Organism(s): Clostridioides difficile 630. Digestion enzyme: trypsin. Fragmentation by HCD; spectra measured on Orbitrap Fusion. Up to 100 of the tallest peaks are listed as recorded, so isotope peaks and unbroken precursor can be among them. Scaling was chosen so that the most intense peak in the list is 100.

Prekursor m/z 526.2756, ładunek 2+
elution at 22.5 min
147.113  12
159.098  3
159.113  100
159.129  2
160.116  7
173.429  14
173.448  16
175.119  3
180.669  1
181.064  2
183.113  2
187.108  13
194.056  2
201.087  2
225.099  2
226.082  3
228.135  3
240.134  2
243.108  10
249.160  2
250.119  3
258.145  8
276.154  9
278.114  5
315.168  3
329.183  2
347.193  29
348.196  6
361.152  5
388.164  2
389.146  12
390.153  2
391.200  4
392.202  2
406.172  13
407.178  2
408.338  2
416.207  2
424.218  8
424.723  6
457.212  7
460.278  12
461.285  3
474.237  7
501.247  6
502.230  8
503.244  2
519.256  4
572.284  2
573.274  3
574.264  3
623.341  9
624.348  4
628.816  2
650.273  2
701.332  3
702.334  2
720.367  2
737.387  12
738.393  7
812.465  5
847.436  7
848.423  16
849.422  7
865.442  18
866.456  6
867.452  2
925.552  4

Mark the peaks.
147.113: y1, 159.113: a2, 160.116: a2 iso1, 187.108: b2, 201.087: int AE, 228.135: int VQ, 243.108: int QN, 250.119: int NY-28, 258.145: y2-18, 276.154: y2, 278.114: int NY, 315.168: b3, 329.183: y3-18, 347.193: y3, 348.196: y3 iso1, 391.200: int NYI, 392.202: int NYI iso1, 406.172: int QNY, 407.178: int QNY iso1, 424.218: y7-18^2+, 424.723: y7-18^2+ iso1, 460.278: y4, 461.285: y4 iso1, 519.256: int QNYI, 574.264: b5-18, 623.341: y5, 624.348: y5 iso1, 737.387: y6, 738.393: y6 iso1, 847.436: y7-18, 848.423: y7-17, 849.422: y7-17 iso1, 865.442: y7

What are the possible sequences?
SVQNYIAEK - near certain

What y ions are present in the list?
y1, y2, y3, y4, y5, y6 and y7.

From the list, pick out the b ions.
b2 and b3.